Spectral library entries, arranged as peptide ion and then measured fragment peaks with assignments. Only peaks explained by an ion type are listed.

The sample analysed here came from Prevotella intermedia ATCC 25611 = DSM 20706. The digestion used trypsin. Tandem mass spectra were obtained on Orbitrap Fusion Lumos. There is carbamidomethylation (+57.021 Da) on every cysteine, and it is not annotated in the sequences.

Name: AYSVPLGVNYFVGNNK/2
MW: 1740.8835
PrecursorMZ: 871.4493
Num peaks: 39
129.1021 5 y1-H2O
136.0756 11 immonium Y
183.1492 17 int. PL-CO
207.1128 33 a2
211.1441 8 int. PL
233.0922 6 int. YS-H2O
235.1078 40 b2
251.1029 3 int. YS
261.1565 5 y2
268.1658 11 int. PLG
271.1405 2 int. GVN
278.1141 2 int. NY
304.1295 100 b3-H2O
322.1400 42 b3
358.1754 4 y3-NH3
367.2344 11 int. VPLG
375.2021 13 y3
385.1861 2 int. VGNN
403.1979 12 b4-H2O
415.1942 3 y4-NH3
425.1823 7 int. NYF
432.2206 24 y4
434.2039 2 int. GVNY
481.2776 5 int. PLGVN
514.2626 3 y5-NH3
524.2505 4 int. VNYF
531.2892 18 y5
644.3403 8 int. PLGVNY
661.3484 15 y12^2
678.3572 18 y6
841.4205 11 y7
938.4390 3 y8-NH3
955.4636 19 y8
1054.5316 5 y9
1094.5298 3 y10-NH3
1111.5531 29 y10
1224.6356 9 y11
1304.6663 11 y12-NH3
1321.6890 64 y12
Certainty: 99%

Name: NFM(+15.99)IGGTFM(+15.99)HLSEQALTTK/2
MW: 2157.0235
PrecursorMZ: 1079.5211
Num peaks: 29
120.0807 9 immonium F
129.1021 19 y1-H2O
130.0864 8 y1-NH3
147.1128 25 y1
230.1497 9 y2-H2O
233.1321 10 int. M(+15.99)I-CO
234.1238 30 a2
248.1608 31 y2
261.1271 7 int. M(+15.99)I
262.1187 37 b2
345.1562 36 b3-CH4SO
349.2084 53 y3
375.1705 7 int. M(+15.99)IGG
391.1429 13 b3-H2O
392.1267 6 b3-NH3
409.1544 100 b3
462.2924 19 y4
533.3290 13 y5
790.4297 9 y7
877.4637 40 y8
990.5481 17 y9
1104.4886 16 b10-CH4SO
1127.6078 31 y10
1210.6418 16 y11-CH4SO
1357.7084 11 y12-CH4SO
1572.8074 24 y15-CH4SO
1632.7411 13 b15-CH4SO
1636.7987 16 y15
1637.7993 17 y15 13C
Certainty: 99%

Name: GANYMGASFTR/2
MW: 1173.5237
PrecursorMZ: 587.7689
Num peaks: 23
87.0551 9 immonium N
101.0708 6 a2
129.0658 11 b2
136.0757 13 immonium Y
175.1191 8 y1
186.0873 3 int. AN
243.1091 23 b3
250.1190 16 int. NY-CO
259.1402 2 y2-NH3
276.1672 2 y2
278.1138 7 int. NY
378.1779 14 a4
406.1728 7 b4
423.2354 5 y3
510.2679 12 y4
578.7625 2 parent-H2O^2
581.3047 11 y5
620.3156 2 y6-H2O
638.3265 100 y6
769.3668 73 y7
932.4304 23 y8
1029.4484 3 y9-NH3
1046.4707 4 y9
Certainty: 99%

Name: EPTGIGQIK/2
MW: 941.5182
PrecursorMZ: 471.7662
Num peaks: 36
84.0442 6 immonium E-H2O
84.0805 5 immonium K-NH3
86.0962 20 immonium L/I
102.0547 4 a1
129.1021 12 y1-H2O
130.0861 10 y1-NH3
131.0814 2 int. TG-CO
141.0657 3 int. TG-H2O
143.1178 5 int. GI-CO
147.1127 24 y1
159.0763 11 int. TG
171.1128 4 int. GI
186.0873 18 int. GQ
199.1076 6 a2
209.0921 29 b2-H2O
227.1028 2 b2
242.1864 2 y2-H2O
260.1972 21 y2
272.1608 2 int. TGI
299.1717 10 int. IGQ
310.1401 9 b3-H2O
349.7132 2 y7-H2O^2
356.1941 3 int. GIGQ
358.7187 2 y7^2
367.1616 25 b4-H2O
370.2444 2 y3-H2O
371.2292 2 y3-NH3
388.2559 2 y3
407.2457 7 y8^2
428.2509 5 y4-NH3
445.2775 100 y4
480.2456 5 b5-H2O
537.2682 2 b6-H2O
558.3615 18 y5
615.3831 39 y6
716.4307 37 y7
Certainty: 99%

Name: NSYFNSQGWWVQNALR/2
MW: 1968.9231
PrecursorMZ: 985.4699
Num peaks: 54
120.0807 11 immonium F
136.0756 61 immonium Y
159.0916 4 immonium W
174.0873 10 a2
175.1189 21 y1
184.0717 6 b2-H2O
202.0823 29 b2
216.0978 3 int. SQ
223.1079 4 int. SY-CO
251.1027 4 int. SY
262.1189 8 int. FN
283.1445 10 int. YF-CO
288.2034 12 y2
311.1394 5 int. YF
330.1418 4 int. NSQ
331.1406 3 int. FNS-H2O
337.1512 6 a3
347.1355 25 b3-H2O
348.1191 6 b3-NH3
349.1506 6 int. FNS
359.2407 13 y3
365.1460 65 b3
425.1826 5 int. YFN
430.1881 4 int. GWW
456.2569 4 y4-NH3
459.1988 3 int. SQGW
473.2838 25 y4
494.2051 3 b4-H2O
512.2148 8 b4
584.3171 9 y5-NH3
601.3423 50 y5
626.2577 3 b5
683.3850 3 y6-NH3
695.2797 3 b6-H2O
696.2649 5 b6-NH3
700.4109 49 y6
713.2902 3 b6
869.4636 5 y7-NH3
881.3445 4 b8-NH3
886.4905 85 y7
1072.5696 34 y8
1112.5634 6 y9-NH3
1129.5908 100 y9
1240.6238 9 y10-NH3
1257.6482 35 y10
1326.6732 3 y11-H2O
1327.6622 6 y11-NH3
1344.6814 51 y11
1440.7129 3 y12-H2O
1441.7002 15 y12-NH3
1458.7235 55 y12
1588.7686 8 y13-NH3
1605.7904 33 y13
1768.8644 3 y14
Certainty: 99%